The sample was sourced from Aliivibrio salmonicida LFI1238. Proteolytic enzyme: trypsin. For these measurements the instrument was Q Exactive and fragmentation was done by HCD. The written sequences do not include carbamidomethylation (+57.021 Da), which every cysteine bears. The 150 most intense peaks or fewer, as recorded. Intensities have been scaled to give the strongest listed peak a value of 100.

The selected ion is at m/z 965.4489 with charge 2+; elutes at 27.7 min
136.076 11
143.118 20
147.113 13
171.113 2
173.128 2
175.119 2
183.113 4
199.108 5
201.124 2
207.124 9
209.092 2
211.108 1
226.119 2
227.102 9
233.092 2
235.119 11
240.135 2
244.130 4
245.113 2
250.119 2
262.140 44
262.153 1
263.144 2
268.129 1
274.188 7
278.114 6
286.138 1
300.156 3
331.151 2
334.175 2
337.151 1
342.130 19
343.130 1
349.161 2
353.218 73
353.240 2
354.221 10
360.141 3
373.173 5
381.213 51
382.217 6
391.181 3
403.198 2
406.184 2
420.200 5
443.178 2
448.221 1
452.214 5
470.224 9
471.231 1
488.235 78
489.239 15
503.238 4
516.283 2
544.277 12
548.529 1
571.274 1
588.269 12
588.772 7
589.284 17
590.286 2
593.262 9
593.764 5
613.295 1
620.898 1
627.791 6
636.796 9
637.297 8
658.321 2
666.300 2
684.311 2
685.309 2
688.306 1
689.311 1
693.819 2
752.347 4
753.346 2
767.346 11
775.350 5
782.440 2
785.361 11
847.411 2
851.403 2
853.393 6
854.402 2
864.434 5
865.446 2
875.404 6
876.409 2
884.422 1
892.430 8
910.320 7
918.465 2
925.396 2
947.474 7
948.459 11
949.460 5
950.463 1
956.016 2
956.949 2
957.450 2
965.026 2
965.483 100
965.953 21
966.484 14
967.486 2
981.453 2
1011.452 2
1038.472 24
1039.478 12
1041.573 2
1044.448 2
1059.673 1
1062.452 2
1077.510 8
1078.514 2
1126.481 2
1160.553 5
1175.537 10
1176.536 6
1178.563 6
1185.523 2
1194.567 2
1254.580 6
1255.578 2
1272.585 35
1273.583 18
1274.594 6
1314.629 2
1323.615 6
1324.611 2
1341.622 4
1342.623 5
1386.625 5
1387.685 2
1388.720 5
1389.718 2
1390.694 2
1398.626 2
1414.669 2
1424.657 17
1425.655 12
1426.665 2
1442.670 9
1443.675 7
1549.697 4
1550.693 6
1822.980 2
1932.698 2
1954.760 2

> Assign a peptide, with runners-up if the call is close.
[Gln->pyro-Glu]-QVGIYNPHGQTYTPEDK [very likely, 90%]

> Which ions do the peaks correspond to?
147.113 [y(1) +K] | 262.140 [y(2) +D] | 391.181 [y(3) +E] | 488.235 [y(4) +P] | 589.284 [y(5) +T] | 752.347 [y(6) +Y] | 853.393 [y(7) +T] | 981.453 [y(8) +Q] | 1038.472 [y(9) +G] | 1175.537 [y(10) +H] | 588.269 [y(10)^2+] | 1272.585 [y(11) +P] | 636.796 [y(11)^2+] | 1386.625 [y(12) +N] | 693.819 [y(12)^2+] | 1549.697 [y(13) +Y] | 775.350 [y(13)^2+] | 211.108 [b(2) +[Gln->pyro-Glu]-QV] | 268.129 [b(3) +G] | 381.213 [b(4) +I] | 544.277 [b(5) +Y] | 658.321 [b(6) +N] | 892.430 [b(8) +PH] | 1077.510 [b(10) +GQ] | 1178.563 [b(11) +T] | 1341.622 [b(12) +Y] | 1442.670 [b(13) +T] | 244.130 [y(2)-18] | 245.113 [y(2)-17] | 373.173 [y(3)-18] | 470.224 [y(4)-18] | 571.274 [y(5)-18] | 1254.580 [y(11)-18] | 627.791 [y(11)-18^2+] | 685.309 [y(12)-17^2+] | 851.403 [y(15)-18^2+] | 250.119 [b(3)-18] | 875.404 [b(8)-17] | 1160.553 [b(11)-18] | 1323.615 [b(12)-18] | 1424.657 [b(13)-18] | 183.113 [a(2)] | 240.135 [a(3)] | 353.218 [a(4)] | 516.283 [a(5)] | 864.434 [a(8)] | 1414.669 [a(13)] | 143.118 [internal GI-28] | 171.113 [internal GI] | 199.108 [internal TP] | 207.124 [internal PH-28] | 209.092 [internal PE-18] | 227.102 [internal PE] | 235.119 [internal PH] | 278.114 [internal YN] | 334.175 [internal GIY] | 342.130 [internal PED] | 349.161 [internal NPH] | 406.184 [internal NPHG] | 420.200 [internal PHGQ] | 443.178 [internal TPED] | 448.221 [internal GIYN] | 684.311 [internal PHGQTY] | 136.076 [immonium Y] | 263.144 [y(2) iso1] | 343.130 [internal PED iso1] | 354.221 [a(4) iso1] | 382.217 [b(4) iso1] | 471.231 [y(4)-18 iso1] | 489.239 [y(4) iso1] | 588.772 [y(10)^2+ iso1] | 590.286 [y(5) iso1] | 637.297 [y(11)^2+ iso1] | 753.346 [y(6) iso1] | 854.402 [y(7) iso1] | 876.409 [b(8)-17 iso1] | 1039.478 [y(9) iso1] | 1078.514 [b(10) iso1] | 1176.536 [y(10) iso1] | 1255.578 [y(11)-18 iso1] | 1273.583 [y(11) iso1] | 1274.594 [y(11) iso2] | 1324.611 [b(12)-18 iso1] | 1342.623 [b(12) iso1] | 1425.655 [b(13)-18 iso1] | 1426.665 [b(13)-18 iso2] | 1443.675 [b(13) iso1] | 1550.693 [y(13) iso1]